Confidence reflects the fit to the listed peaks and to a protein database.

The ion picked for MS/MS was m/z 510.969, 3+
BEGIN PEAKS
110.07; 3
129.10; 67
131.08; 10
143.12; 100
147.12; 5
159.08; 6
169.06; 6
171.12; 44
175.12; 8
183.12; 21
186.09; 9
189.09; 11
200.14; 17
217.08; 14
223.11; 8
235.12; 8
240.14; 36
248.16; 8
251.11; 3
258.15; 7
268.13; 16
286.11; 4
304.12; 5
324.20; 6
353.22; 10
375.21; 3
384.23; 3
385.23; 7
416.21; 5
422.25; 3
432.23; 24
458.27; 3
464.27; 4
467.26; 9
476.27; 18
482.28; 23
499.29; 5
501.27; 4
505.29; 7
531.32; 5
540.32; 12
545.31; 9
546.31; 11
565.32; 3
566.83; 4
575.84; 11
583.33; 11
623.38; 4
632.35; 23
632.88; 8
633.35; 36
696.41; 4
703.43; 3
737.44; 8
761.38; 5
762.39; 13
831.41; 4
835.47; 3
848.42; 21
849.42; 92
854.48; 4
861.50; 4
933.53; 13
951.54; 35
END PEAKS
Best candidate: GQ(-nh3)VLAKPGTITPHTK, probability 60%
Neutral mass: 1529.885 Da
Ions assigned: 110.07 [imm(H)]; 129.10 [y1-H2O+]; 147.12 [y1+]; 169.06 [b2+]; 240.14 [a3+]; 248.16 [y2+]; 251.11 [b3-NH3+]; 268.13 [b3+]; 324.20 [internal Q(-nh3)VL]; 384.23 [internal KPGT]; 385.23 [y3+]; 464.27 [y4-H2O+]; 467.26 [y9-H2O++]; 476.27 [y9++]; 482.28 [y4+]; 505.29 [prec-NH3+++]; 531.32 [y10-H2O++]; 540.32 [y10++]; 565.32 [y5-H2O+]; 566.83 [y11-H2O++]; 575.84 [y11++]; 583.33 [y5+]; 623.38 [y12-H2O++]; 696.41 [y6+]; 737.44 [y14++]; 835.47 [b9+]; 854.48 [y8+]; 933.53 [y9-H2O+]; 951.54 [y9+]

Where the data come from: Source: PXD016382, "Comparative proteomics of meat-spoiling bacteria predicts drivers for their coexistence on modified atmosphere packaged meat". Sample details: material: bacterial cells; medium: meat simulation medium; time: exponential growth phase. Protease for the digest: trypsin. Spectra were recorded on Q Exactive HF-X using HCD fragmentation.